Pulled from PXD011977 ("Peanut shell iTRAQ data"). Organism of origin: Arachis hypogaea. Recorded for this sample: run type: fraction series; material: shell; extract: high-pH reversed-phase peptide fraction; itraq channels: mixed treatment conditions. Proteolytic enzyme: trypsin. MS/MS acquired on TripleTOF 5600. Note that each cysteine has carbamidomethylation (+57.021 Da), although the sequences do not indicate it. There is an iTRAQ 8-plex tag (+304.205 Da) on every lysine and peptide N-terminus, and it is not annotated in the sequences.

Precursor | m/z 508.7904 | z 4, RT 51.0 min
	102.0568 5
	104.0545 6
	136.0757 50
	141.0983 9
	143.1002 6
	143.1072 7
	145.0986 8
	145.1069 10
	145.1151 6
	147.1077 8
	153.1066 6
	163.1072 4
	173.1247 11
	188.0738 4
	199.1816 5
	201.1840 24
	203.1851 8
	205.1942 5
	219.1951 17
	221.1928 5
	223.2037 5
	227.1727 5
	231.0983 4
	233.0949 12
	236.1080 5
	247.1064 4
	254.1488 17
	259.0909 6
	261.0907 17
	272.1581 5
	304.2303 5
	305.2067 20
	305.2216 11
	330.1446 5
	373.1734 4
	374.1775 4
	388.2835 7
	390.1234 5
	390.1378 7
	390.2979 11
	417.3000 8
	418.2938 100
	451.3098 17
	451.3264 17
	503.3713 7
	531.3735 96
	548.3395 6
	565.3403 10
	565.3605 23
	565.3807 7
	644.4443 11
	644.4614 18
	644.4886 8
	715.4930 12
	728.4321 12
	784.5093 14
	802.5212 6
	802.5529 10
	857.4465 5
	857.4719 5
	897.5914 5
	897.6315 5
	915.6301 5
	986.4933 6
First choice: ILIASIMEEYNK (prob. 99%)
Mods: only the fixed ones | Molecular formula: C78[13C]14H154N20[15N]2O26S | Calculated mass: 2031.1536 Da | Intensity explained: 64% | Bonds covered: 11 of 11 | Order not shown by the fragments: none
Peak identities: 102.0568 (imm. E); 104.0545 (imm. M); 136.0757 (imm. Y); 199.1816 (internal LI-28); 227.1727 (internal LI); 231.0983 (internal EE-28); 233.0949 (internal ME-28); 254.1488 (internal IAS-18); 259.0909 (internal EE); 261.0907 (internal ME); 272.1581 (internal IAS); 305.2067 (whole tag); 374.1775 (internal IME); 390.2979 (a1); 418.2938 (b1); 451.3264 (y1); 503.3713 (a2); 531.3735 (b2); 548.3395 (y2-17); 565.3605 (y2); 644.4614 (b3); 715.4930 (b4); 728.4321 (y3); 784.5093 (b5-18); 802.5212 (b5); 857.4719 (y4); 897.5914 (b6-18); 915.6301 (b6); 986.4933 (y5)